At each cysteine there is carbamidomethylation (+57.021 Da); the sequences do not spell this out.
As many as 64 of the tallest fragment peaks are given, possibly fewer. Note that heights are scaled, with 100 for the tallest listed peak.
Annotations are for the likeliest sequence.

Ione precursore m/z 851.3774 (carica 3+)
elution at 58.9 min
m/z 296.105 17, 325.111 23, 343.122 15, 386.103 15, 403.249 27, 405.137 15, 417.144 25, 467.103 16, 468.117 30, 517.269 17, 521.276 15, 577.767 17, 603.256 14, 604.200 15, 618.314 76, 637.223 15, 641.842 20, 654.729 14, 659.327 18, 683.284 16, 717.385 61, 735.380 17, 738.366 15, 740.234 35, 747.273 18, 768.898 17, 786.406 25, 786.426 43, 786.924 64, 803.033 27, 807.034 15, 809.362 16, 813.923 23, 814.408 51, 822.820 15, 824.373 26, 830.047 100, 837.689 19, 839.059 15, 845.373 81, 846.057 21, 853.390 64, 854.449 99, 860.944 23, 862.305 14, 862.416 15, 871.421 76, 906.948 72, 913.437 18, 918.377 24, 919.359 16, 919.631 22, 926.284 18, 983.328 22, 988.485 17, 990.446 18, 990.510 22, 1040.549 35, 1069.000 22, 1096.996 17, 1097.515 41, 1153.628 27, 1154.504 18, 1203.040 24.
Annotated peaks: 517.269 -> y4+, 618.314 -> y5+ +T, 717.385 -> y6+ +V, 854.449 -> y7+ +H, 1040.549 -> y9+ +SV, 1153.628 -> y10+ +L, 641.842 -> y11++ +E, 813.923 -> y14++ +GTW, 871.421 -> y15++ +D, 906.948 -> y16++ +A, 988.485 -> y17++ +Y, 1096.996 -> y19++ +GC, 1154.504 -> y20++ +D, 1203.040 -> y21++ +P, 417.144 -> b4+, 740.234 -> b6+ +CY, 926.284 -> b8+ +AD, 983.328 -> b9+ +G, 918.377 -> b16++, 862.416 -> y15-H2O++, 747.273 -> b7-CH4SO+, 862.305 -> b8-CH4SO+, 830.047 -> precursor-CH4SO+++, 845.373 -> precursor-H2O+++
Shortlist:
* M(+15.99)PDGCYADGTWELSVHVTDLNR (99%)
Mods: oxidation on M1
Molecular formula: C108H162N30O38S2
Protein match: Fermitin family homolog 2 (FERMT2, Q96AC1)
Position in protein: 8-29
Taxon: Homo sapiens
Neutral mass: 2551.110 Da
Stretches of unproven order: T10-W11, S14-V15, D19-R22

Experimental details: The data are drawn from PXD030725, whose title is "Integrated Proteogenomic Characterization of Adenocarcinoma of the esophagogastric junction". The material is from Homo sapiens. The sample: material: esophagogastric junction tissue. enzyme=trypsin. Spectra from autoflex.